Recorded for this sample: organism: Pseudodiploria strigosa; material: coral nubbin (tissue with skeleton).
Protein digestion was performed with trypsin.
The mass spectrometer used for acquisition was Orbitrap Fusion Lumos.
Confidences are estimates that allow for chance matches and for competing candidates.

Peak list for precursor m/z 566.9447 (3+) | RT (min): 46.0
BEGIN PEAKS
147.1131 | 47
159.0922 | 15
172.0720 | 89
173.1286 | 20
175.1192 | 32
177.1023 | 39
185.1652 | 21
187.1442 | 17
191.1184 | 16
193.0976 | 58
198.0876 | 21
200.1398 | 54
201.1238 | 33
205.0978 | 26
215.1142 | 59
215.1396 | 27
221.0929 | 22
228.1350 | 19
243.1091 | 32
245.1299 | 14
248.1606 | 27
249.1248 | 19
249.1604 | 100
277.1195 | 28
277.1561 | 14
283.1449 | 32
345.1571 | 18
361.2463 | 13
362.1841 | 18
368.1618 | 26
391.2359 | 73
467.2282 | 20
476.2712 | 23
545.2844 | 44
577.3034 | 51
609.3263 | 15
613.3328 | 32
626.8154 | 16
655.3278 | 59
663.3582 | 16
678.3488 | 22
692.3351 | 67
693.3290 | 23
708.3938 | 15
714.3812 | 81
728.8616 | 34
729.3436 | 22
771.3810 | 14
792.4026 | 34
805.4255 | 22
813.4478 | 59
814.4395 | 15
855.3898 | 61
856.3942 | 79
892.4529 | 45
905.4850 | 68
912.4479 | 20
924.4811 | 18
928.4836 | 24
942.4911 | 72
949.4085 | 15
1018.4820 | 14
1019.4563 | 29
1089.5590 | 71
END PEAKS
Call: not identified